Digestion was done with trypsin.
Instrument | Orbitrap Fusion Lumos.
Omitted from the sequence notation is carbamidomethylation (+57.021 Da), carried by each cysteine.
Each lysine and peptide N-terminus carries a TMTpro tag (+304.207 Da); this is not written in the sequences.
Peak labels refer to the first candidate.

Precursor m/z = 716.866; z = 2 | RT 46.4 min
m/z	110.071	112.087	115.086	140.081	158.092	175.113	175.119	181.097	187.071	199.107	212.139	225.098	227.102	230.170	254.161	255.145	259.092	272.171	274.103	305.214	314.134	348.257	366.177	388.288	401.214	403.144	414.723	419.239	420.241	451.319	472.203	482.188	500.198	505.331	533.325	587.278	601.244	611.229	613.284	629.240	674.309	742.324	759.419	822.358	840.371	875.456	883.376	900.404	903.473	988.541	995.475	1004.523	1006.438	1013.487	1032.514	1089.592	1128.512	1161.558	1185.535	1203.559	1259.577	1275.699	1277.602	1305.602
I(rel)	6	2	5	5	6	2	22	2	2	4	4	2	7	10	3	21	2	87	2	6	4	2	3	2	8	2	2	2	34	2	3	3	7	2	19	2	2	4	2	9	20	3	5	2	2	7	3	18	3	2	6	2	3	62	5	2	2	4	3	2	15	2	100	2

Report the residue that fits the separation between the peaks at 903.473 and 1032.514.
With a residue mass of 129.043, glutamate (E) matches the gap of 129.041.

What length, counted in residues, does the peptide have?
Length: 10 residues.

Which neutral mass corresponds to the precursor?
The value is 1431.717 Da, the product of (m/z − 1.00728) and 2.

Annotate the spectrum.
y1 175.119
y2 272.171
y3 401.214
y5 587.278
y6 674.309
y8 900.404
y9 1013.487
b1 420.241
b2 533.325
b4 759.419
b6 903.473
b7 1032.514
b8 1161.558
y1-NH3 158.092
y2-H2O 254.161
y2-NH3 255.145
y8-NH3 883.376
y9-H2O 995.475
a2 505.331
a7 1004.523
internal GE 187.071
internal PE-CO 199.107
internal PE 227.102
internal EE 259.092
internal ESG 274.103
internal PES 314.134
internal ESGE 403.144
internal PESGE 500.198
internal PESGEE 629.240
immonium R-NH3 112.087
whole tag 305.214

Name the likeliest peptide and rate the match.
DLPESGEEPR, high, 99%

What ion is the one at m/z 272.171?
m/z 272.171 = y2; the last 2 residues (PR), charge 1+.

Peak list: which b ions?
b1, b2, b4, b6, b7 and b8.

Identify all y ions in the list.
y1, y2, y3, y5, y6, y8 and y9.

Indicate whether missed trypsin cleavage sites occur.
There are none.